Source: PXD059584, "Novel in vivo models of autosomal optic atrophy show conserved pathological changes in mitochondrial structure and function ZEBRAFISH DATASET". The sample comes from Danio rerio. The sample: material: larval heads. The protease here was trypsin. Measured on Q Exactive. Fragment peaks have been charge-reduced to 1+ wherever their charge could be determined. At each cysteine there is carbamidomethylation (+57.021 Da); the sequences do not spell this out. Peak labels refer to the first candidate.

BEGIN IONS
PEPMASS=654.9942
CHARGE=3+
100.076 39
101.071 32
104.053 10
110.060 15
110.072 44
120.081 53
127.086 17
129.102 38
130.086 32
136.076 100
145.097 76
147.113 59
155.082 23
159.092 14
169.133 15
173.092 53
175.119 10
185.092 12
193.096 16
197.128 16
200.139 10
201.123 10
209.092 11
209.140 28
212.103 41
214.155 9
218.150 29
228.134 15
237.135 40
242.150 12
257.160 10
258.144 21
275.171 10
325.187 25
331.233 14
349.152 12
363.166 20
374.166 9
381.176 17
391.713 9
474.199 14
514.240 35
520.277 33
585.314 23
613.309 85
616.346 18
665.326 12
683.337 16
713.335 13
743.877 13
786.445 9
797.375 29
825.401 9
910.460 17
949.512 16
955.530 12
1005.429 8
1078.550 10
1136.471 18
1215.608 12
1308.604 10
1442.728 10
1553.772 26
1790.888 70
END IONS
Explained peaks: y1 +K 147.113 | y2 +A 218.150 | y3 +I 331.233 | y7 786.445 | y8 +Y 949.512 | y9 +E 1078.550 | y10 +H 1215.608 | y11^2 +N 665.326 | y12 +L 1442.728 | y15 +GYQ 1790.888 | b2 +AT 173.092 | y1-18 129.102 | y1-17 130.086 | y2-18 200.139 | y2-17 201.123 | y13-17 1553.772 | b2-18 155.082 | b3-18 212.103 | a2 145.097 | internal PV-28 169.133 | internal PV 197.128 | internal QL-28 214.155 | internal LN 228.134 | internal QL 242.150 | internal PVQ 325.187 | imm Q 101.071 | imm M 104.053 | imm H 110.072 | imm Y 136.076
Candidate: ATGYQLNHEYMPVQIAK - confident, 99%
Precursor mass error: -3.1 ppm; Protein match: Nebulin isoform X1 (neb, A0AC58GGB3); Protein's organism: Danio rerio; Precursor neutral mass: 1961.961 Da; Residues the ladder does not order: A1-T2, G3-Q5, M11-Q14